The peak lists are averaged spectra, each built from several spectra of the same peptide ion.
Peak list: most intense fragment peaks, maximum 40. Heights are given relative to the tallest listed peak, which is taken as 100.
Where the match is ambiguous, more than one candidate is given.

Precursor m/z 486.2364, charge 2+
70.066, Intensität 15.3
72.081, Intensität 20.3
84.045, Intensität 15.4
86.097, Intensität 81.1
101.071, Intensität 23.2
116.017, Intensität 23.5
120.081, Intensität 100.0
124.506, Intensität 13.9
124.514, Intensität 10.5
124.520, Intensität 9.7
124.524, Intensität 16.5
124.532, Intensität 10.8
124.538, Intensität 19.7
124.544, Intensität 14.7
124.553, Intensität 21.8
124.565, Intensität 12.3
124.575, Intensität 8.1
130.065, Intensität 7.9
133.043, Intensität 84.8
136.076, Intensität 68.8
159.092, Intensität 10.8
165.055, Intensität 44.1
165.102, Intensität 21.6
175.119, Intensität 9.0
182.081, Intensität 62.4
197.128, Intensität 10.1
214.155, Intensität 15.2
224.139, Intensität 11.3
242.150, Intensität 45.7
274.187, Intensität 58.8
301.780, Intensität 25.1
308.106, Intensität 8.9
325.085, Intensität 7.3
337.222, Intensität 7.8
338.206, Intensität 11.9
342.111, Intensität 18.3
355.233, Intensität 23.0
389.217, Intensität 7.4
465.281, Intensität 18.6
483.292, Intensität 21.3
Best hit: QLLQFC(+57.02)Y - 0.99
Elemental formula: C45H66N10O12S
Monoisotopic mass: 970.4582 Da
Intensity explained: 61%
Protein: Bifunctional aspartokinase/homoserine dehydrogenase 2 (metL, P00562)
Order not shown by the fragments: Q1-L2
Matched peaks:
182.081  y1
342.111  y2
242.150  b2
355.233  b3
483.292  b4
224.139  b2-18
337.222  b3-18
338.206  b3-17
465.281  b4-18
101.071  a1
214.155  a2
308.106  int(FC(+57.02))
389.217  int(LQF)
84.045  imm. Q-17
86.097  imm. L/I
120.081  imm. F
133.043  imm. C(cam)
136.076  imm. Y

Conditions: The sample was obtained from Escherichia coli. MS/MS fragmentation: HCD.